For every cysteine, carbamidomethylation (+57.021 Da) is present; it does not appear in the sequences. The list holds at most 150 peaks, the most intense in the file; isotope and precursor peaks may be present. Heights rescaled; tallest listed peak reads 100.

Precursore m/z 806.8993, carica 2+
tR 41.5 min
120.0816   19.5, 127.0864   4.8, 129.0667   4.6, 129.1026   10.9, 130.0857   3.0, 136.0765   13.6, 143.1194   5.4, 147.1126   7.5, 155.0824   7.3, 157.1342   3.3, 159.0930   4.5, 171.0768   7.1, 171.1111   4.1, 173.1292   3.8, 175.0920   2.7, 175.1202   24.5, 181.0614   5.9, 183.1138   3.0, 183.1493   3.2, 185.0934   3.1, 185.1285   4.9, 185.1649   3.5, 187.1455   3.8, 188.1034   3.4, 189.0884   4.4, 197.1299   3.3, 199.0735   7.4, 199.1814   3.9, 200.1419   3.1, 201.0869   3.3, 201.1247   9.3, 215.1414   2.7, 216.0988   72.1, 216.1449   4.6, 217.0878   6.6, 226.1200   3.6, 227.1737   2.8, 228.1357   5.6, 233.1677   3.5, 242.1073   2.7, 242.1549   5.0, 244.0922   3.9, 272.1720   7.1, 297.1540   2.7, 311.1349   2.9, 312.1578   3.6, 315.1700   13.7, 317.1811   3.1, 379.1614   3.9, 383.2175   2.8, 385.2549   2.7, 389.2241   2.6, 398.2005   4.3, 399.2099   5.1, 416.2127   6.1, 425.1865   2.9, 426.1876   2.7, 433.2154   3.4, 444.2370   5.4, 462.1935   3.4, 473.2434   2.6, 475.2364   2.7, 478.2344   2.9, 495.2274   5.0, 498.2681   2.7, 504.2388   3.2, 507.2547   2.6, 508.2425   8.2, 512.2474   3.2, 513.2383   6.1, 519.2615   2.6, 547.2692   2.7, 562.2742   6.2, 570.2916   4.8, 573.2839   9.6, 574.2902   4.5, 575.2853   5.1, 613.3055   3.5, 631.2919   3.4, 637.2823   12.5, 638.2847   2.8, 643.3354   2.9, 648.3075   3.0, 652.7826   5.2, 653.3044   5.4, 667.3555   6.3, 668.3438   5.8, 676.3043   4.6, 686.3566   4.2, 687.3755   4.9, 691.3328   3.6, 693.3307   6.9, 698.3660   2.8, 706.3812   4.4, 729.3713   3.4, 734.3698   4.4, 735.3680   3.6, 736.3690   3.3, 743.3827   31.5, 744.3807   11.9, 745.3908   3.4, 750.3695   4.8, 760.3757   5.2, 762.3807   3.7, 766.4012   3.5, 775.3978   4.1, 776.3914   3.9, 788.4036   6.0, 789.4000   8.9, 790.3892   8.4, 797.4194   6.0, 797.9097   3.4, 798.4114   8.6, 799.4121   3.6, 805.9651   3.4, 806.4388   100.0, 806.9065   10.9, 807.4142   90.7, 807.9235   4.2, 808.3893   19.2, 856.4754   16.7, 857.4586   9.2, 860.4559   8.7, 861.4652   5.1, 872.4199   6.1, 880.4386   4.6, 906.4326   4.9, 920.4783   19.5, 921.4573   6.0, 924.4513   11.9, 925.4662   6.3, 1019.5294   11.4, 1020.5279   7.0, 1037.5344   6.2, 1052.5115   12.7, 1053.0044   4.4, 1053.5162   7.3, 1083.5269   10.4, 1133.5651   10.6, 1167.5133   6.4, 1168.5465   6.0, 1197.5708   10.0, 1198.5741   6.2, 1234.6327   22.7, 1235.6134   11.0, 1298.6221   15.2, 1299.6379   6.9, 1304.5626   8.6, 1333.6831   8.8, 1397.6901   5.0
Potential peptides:
  SQVTNYLGIEWM[Oxidation]R [99%]
PTMs: oxidation on M12
Theoretical neutral mass: 1611.7715 Da
Share of listed intensity explained: 29%
Cleavages seen: 9 of 12
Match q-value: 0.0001
Precursor neutral mass: 1611.784 Da
Order taken from the database: S1-Q2, L7-G8, W11-M12
Ion assignments:
136.0765,imm. Y
159.0930,imm. W
175.1202,y1
188.1034,a2
199.0735,b2-NH3
216.0988,b2
297.1540,b3-H2O
315.1700,b3
379.1614,internal TNY
398.2005,b4-H2O
416.2127,b4
444.2370,y3-CH4SO
478.2344,internal VTNY
508.2425,y3
512.2474,b5-H2O
513.2383,b5-NH3
573.2839,y4-CH4SO
574.2902,y4-CH4SO isotope
637.2823,y4
638.2847,y4 isotope
676.3043,b6-NH3
693.3307,b6
750.3695,y5
788.4036,b7-H2O
856.4754,y7-CH4SO
920.4783,y7
1083.5269,y8
1197.5708,y9
1198.5741,y9 isotope
1234.6327,y10-CH4SO
1298.6221,y10
1397.6901,y11
Probable second peptide in the scan: TDPGSSIQLTIHDFDVEYHSR, 3+, precursor 806.39. Ions: y3 399.2099, y4 562.2742, y6 790.3892, y9 1167.5133

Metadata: Material from Homo sapiens was analysed. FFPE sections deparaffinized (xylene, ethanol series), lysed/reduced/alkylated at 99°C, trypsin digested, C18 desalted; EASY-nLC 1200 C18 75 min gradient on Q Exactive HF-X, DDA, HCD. The sample: material: kidney biopsy, formalin-fixed paraffin-embedded; clinical group: focal segmental glomerulosclerosis (children). The protease here was trypsin. Acquired with HCD fragmentation.